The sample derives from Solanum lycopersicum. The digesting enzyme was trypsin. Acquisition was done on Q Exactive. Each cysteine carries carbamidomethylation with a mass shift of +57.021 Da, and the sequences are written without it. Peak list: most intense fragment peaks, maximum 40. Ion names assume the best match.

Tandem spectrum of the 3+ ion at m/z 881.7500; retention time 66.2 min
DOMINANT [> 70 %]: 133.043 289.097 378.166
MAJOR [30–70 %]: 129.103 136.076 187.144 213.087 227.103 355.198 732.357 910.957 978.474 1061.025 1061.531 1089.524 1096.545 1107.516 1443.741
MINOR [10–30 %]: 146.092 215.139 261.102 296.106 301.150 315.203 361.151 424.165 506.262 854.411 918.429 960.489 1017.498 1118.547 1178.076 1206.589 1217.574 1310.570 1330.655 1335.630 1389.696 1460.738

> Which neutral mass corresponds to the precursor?
2642.228 Da, where the mass equals 3 times (m/z − 1.00728).

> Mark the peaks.
378.166 → y3
289.097 → b3
133.043 → immonium C(cam)
355.198 → internal PEK
227.103 → internal PE
213.087 → internal PD
1061.531 → y18 2+ 13C
136.076 → immonium Y
732.357 → y6
910.957 → y15 2+
1061.025 → y18 2+
1096.545 → y19 2+
506.262 → y4
854.411 → y14 2+
261.102 → a3
301.150 → internal SNV
1178.076 → y20 2+
1310.570 → y11
960.489 → y16 2+

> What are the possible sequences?
AGCYASNVIIQRPGCTYPEKPDF
Match probability: 99%
Other candidates: nothing close

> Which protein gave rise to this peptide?
Adenosine kinase (A0A3Q7IN91), residues 326 to 348.

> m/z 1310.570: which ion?
That's y11 at m/z 1310.570, in other words the last 11 residues (PGCTYPEKPDF), charge 1+.

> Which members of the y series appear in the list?
y3, y4, y6, y11, y14, y15, y16, y18, y19 and y20.

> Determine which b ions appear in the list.
b3.